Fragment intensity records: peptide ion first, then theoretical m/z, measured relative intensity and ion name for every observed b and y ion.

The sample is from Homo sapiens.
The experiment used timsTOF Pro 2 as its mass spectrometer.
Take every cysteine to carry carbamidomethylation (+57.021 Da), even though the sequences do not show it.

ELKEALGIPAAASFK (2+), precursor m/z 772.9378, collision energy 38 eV
294.181 30 y2
371.229 40 b3
381.213 20 y3
452.250 24 y4
500.271 31 b4
523.287 16 y5
571.309 41 b5
684.393 65 b6
691.377 100 y7
741.414 40 b7
804.461 22 y8
854.498 39 b8
861.483 59 y9
951.551 19 b9
974.567 25 y10
1022.588 17 b10
1045.604 30 y11
1093.625 13 b11
1174.647 28 y12
1302.742 23 y13

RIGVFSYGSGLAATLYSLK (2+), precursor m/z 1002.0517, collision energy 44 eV
510.292 95 y4
660.383 100 b6
724.424 47 y6
967.500 82 b9
1024.521 28 b10
1208.642 62 b12

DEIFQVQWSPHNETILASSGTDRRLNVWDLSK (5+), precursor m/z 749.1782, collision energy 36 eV
245.077 64 b2
347.229 40 y3
358.161 82 b3
505.229 76 b4
565.819 53 y9++
633.288 30 b5
643.870 63 y10++
648.335 39 y5
701.383 80 y11++
732.356 62 b6
741.344 81 b12++
959.511 100 y17++
974.531 70 y8
1016.053 85 y18++
1066.577 71 y19++
1131.098 50 y20++
1188.119 85 y21++
1230.579 82 b10
1305.175 36 y23++
1348.691 69 y24++

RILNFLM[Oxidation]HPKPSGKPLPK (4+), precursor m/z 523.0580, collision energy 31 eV
244.166 65 y2
454.302 100 y4
497.319 84 b4
593.359 44 y11++
644.388 95 b5
666.876 69 y12++
726.451 33 y7
757.472 29 b6
818.461 70 b14++
823.504 44 y8
904.507 29 b7
1048.651 46 y10

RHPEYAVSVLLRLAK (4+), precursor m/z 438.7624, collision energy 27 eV
294.167 63 b2
377.685 86 b6++
406.789 62 y7++
450.305 60 y8++
470.735 56 b8++
487.335 27 y4
499.840 100 y9++
520.263 34 b4
520.270 32 b9++
535.358 41 y10++
600.419 72 y5
616.890 58 y11++
683.326 40 b5
711.404 40 b12++
713.503 61 y6
754.363 41 b6
899.604 55 y8

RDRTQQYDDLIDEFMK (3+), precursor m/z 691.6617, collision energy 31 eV
278.153 57 y2
425.222 33 y3
448.233 5 y7++
532.249 70 b8++
554.264 40 y4
589.763 100 b9++
646.305 55 b10++
702.847 90 b11++
760.360 35 b12++
782.375 39 y6
824.882 41 b13++
895.459 48 y7
898.416 53 b14++
963.936 43 b15++
1010.486 40 y8
1291.603 20 b10

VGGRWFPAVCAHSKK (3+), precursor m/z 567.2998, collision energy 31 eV
275.208 21 y2
352.187 72 b6++
436.232 81 b8++
450.740 98 y8++
499.266 100 y9++
499.299 14 y4
556.299 35 b5
565.782 43 b10++
570.336 35 y5
703.367 58 b6
713.346 53 b13++
730.366 78 y6
743.890 42 y12++
772.401 49 y13++
777.393 62 b14++
800.912 43 y14++
829.435 30 y7
871.457 40 b8
900.472 42 y8
970.526 32 b9
997.525 19 y9
1338.652 23 b12

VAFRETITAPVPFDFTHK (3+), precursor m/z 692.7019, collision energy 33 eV
284.172 26 y2
385.219 21 y3
446.222 63 y7++
459.756 36 b8++
474.282 30 b4
495.274 34 b9++
532.288 50 y4
543.801 85 b10++
544.282 25 y9++
579.801 24 y10++
593.335 35 b11++
603.325 20 b5
630.325 16 y11++
641.861 26 b12++
647.315 10 y5
704.373 15 b6
794.383 17 y6
817.457 20 b7
891.436 100 y7
918.504 27 b8
953.497 25 y16++
989.015 28 y17++
989.541 42 b9
990.504 6 y8
1087.557 26 y9
1158.594 20 y10
1185.663 35 b11
1259.642 16 y11

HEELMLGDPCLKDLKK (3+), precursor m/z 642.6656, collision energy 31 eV
267.109 15 b2
275.208 17 y2
316.211 19 y5++
372.753 14 y6++
377.184 23 b6++
388.292 23 y3
396.151 16 b3
452.768 8 y7++
501.294 100 y8++
503.319 14 y4
509.235 14 b4
511.734 19 b9++
558.808 7 y9++
587.318 23 y10++
591.750 15 b10++
631.414 16 y5
640.276 38 b5
643.860 24 y11++
709.381 23 y12++
744.498 2 y6
753.360 29 b6
765.923 15 y13++
769.853 25 b13++
810.381 10 b7
826.395 7 b14++
830.444 17 y14++
890.442 14 b15++
894.965 18 y15++
904.528 10 y7
925.408 21 b8
1001.581 7 y8
1116.608 13 y9
1173.630 15 y10
1182.492 12 b10
1295.576 9 b11

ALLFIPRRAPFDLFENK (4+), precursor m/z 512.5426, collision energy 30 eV
261.156 75 y2
519.832 100 b9++
537.267 81 y4
650.351 41 y5
655.418 32 b6
745.399 77 y12++
765.378 64 y6
801.941 79 y13++
951.025 6 b16++
1236.637 6 y10

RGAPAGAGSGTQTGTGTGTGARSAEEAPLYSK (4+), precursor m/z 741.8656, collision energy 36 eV
391.699 57 b10++
453.257 55 b5
506.252 40 b12++
556.776 43 b13++
581.315 39 b7
585.286 46 b14++
607.345 57 y5
638.337 63 b8
678.382 38 y6
725.369 40 b9
743.356 45 b18++
768.886 53 y15++
782.390 40 b10
807.425 18 y7
819.410 52 y16++
847.921 45 y17++
883.438 21 b11
898.445 12 y18++
926.955 58 y19++
977.479 100 y20++
1011.497 36 b12
1041.509 39 y21++
1112.544 28 b13
1164.059 55 y24++
1192.570 15 y25++
1643.773 5 b20